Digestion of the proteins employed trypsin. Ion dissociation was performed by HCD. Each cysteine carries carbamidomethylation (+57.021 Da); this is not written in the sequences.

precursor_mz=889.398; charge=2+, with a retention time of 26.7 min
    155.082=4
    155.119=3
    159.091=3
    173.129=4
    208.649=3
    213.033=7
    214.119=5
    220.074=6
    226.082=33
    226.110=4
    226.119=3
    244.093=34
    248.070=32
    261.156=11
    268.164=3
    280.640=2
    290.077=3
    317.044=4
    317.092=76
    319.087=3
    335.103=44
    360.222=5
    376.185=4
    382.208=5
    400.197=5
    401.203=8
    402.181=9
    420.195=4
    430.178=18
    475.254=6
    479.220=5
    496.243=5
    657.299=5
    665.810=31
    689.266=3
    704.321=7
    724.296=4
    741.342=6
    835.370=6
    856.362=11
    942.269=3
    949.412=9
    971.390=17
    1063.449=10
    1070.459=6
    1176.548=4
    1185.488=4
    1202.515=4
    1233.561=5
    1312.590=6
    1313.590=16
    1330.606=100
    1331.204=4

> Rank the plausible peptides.
SCSIPGLNNMNDDVNK
P(correct): 99%

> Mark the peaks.
155.082 [PG internal], 214.119 [VN internal], 220.074 [a2], 248.070 [b2], 261.156 [y2], 268.164 [IPG internal], 317.092 [b3-H2O], 335.103 [b3], 360.222 [y3], 382.208 [PGLN internal], 430.178 [b4-H2O], 475.254 [y4], 657.299 [y12-NH3 2+], 665.810 [y12 2+], 704.321 [y6], 835.370 [y7], 949.412 [y8], 1063.449 [y9], 1176.548 [y10], 1233.561 [y11], 1312.590 [y12-H2O], 1313.590 [y12-NH3], 1330.606 [y12]